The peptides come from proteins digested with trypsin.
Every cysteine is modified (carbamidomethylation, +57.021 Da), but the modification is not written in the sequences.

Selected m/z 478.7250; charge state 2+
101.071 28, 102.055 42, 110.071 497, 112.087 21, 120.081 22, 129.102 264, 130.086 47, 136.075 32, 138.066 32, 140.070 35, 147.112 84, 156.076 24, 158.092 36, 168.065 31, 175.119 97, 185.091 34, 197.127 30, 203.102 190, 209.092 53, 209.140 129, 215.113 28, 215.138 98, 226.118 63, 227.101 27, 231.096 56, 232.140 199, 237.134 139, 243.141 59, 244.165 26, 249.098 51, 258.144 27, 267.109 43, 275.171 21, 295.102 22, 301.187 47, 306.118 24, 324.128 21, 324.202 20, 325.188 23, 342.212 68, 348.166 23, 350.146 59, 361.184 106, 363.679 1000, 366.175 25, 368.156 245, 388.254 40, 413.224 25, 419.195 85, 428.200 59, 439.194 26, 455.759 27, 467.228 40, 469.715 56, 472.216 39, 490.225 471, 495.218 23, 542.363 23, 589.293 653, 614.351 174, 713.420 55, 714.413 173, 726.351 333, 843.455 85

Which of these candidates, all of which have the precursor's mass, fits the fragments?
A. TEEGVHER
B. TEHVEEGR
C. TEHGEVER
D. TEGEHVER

Choose B, TEHVEEGR.

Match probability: 99%
Peak labels:
  363.679 y6++
  589.293 y5
  110.071 H immonium
  490.225 y4
  726.351 y6
  368.156 b3
  232.140 y2
  203.102 a2
  237.134 int. HV
  209.140 int. HV-CO
  361.184 y3
  175.119 y1
  419.195 y7-H2O++
  350.146 b3-H2O
  428.200 y7++
  469.715 parent-H2O++
  231.096 b2
  249.098 int. EH-H2O
  267.109 int. EH
  102.055 E immonium
  467.228 b4
  472.216 y4-H2O
  158.092 y1-NH3
  215.113 y2-NH3
  366.175 int. EHV
  495.218 int. EHVE
  348.166 int. EHV-H2O
  112.087 R-NH3 immonium